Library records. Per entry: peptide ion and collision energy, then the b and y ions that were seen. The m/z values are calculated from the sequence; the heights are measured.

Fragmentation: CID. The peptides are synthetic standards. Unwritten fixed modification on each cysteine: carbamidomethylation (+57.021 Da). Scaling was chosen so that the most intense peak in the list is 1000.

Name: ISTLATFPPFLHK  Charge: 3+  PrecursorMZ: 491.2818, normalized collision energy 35
• 201.123 (160) "b2"
• 284.172 (80) "y2"
• 369.719 (240) "y6++"
• 397.256 (40) "y3"
• 443.253 (40) "y7++"
• 529.295 (440) "y9++"
• 585.837 (320) "y10++"
• 587.340 (80) "b6"
• 636.361 (880) "y11++"
• 641.377 (120) "y5"
• 663.366 (40) "b12++"
• 679.877 (1000) "y12++"
• 738.430 (160) "y6"

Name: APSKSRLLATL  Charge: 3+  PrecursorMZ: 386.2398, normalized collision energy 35
• 132.102 (60) "y1"
• 233.150 (20) "y2"
• 370.724 (20) "b7++"
• 427.266 (30) "b8++"
• 462.785 (70) "b9++"
• 494.811 (30) "y9++"
• 513.309 (1000) "b10++"
• 543.338 (30) "y10++"

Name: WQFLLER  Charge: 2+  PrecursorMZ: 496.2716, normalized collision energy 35
• 175.119 (30) "y1"
• 304.162 (30) "y2"
• 315.145 (370) "b2"
• 417.246 (70) "y3"
• 462.214 (70) "b3"
• 530.330 (140) "y4"
• 575.298 (30) "b4"
• 677.398 (1000) "y5"
• 688.382 (20) "b5"
• 805.457 (50) "y6"
• 817.424 (20) "b6"

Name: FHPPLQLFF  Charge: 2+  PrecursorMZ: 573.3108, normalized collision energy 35
• 166.086 (70) "y1"
• 313.155 (300) "y2"
• 360.695 (20) "b6++"
• 382.187 (120) "b3"
• 417.237 (170) "b7++"
• 426.239 (160) "y3"
• 490.771 (1000) "b8++"
• 499.777 (180) "y8++"
• 554.297 (40) "y4"
• 592.324 (120) "b5"
• 720.383 (280) "b6"
• 764.434 (210) "y6"
• 833.467 (490) "b7"
• 980.535 (340) "b8"
• 998.546 (20) "y8"